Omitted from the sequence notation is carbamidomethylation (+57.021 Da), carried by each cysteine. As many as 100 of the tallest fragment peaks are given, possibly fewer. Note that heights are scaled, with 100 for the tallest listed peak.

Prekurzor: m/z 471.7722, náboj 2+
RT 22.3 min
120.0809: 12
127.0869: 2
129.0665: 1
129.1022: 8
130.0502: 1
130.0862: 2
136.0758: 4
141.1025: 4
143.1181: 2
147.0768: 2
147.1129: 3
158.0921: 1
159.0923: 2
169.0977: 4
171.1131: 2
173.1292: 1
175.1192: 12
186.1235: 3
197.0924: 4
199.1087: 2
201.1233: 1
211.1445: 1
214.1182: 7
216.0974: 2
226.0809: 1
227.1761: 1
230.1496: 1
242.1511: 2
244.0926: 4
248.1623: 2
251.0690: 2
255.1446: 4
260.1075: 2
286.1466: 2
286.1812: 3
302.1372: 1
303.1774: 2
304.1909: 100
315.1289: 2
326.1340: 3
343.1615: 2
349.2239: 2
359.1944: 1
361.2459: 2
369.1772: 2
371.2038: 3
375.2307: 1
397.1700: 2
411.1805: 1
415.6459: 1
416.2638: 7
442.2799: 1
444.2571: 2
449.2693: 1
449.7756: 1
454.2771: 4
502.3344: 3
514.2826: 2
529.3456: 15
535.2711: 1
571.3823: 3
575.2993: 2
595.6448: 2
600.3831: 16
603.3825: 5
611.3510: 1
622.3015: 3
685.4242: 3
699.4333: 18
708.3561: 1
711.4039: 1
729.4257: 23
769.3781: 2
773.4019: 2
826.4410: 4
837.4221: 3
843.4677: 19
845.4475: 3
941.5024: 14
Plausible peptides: {"VNEALLQR": "99%"}
PTMs: none | Chemical formula: C40H71N13O13 | Calculated mass: 941.5294 Da | Precursor mass error: +0.4 ppm | Protein match: Aromatic-L-amino-acid decarboxylase (DDC, P20711) | Residues: 419-426 | Organism: Homo sapiens
Assigned peaks: {"y1+": 175.1192, "y2+": 303.1774, "y3+": 416.2638, "y4+": 529.3456, "y5+": 600.3831, "y6+": 729.4257, "y7+": 843.4677, "b2+": 214.1182, "b3+": 343.1615, "y1-NH3+": 158.0921, "y7-NH3+": 826.4410, "b2-NH3+": 197.0924, "b3-NH3+": 326.1340, "b4-NH3+": 397.1700, "a2+": 186.1235, "int NEA": 315.1289}

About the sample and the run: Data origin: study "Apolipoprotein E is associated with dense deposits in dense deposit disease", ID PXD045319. Derived from Homo sapiens. Experimental condition: material: laser-microdissected glomeruli (FFPE kidney biopsy). The enzyme used for digestion was trypsin.